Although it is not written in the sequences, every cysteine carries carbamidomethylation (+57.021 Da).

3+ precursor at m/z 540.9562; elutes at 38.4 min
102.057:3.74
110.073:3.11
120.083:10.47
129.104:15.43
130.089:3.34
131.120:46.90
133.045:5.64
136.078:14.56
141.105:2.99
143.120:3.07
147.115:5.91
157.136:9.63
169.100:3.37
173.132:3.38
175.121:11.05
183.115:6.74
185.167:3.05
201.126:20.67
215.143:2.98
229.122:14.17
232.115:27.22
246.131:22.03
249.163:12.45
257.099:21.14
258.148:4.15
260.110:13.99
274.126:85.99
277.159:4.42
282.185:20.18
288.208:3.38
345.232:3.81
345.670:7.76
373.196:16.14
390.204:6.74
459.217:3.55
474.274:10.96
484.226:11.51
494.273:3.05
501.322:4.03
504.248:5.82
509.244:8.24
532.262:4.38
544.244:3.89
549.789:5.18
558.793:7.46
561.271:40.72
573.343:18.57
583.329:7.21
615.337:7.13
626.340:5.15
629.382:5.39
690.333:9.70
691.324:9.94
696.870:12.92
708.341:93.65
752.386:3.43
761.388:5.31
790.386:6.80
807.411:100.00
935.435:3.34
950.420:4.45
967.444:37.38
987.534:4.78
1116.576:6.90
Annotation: 175.121: y1 | 288.208: y2 | 501.322: y4 | 629.382: y5 | 987.534: y8 | 494.273: y8²⁺ | 1116.576: y9 | 558.793: y9²⁺ | 615.337: y10²⁺ | 696.870: y11²⁺ | 761.388: y12²⁺ | 229.122: b2 | 549.789: y9-H2O²⁺ | 752.386: y12-H2O²⁺ | 201.126: a2 | 102.057: immonium E | 136.078: immonium Y
Proposed sequence: VEYIEDDKQNVIR
Probability correct: 0.90
Other contenders: none
Theoretical neutral mass: 1619.8155 Da
Intensity explained: 15%
Cleavages seen: 9 of 12
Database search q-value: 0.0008
Precursor neutral mass: 1619.847 Da
Termini: one end was not made by the enzyme

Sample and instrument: Conditions of this sample: material: bacterial cells; medium: meat simulation medium; time: exponential growth phase. Proteins were cut into peptides with trypsin. Instrument and fragmentation method: Q Exactive HF-X, HCD.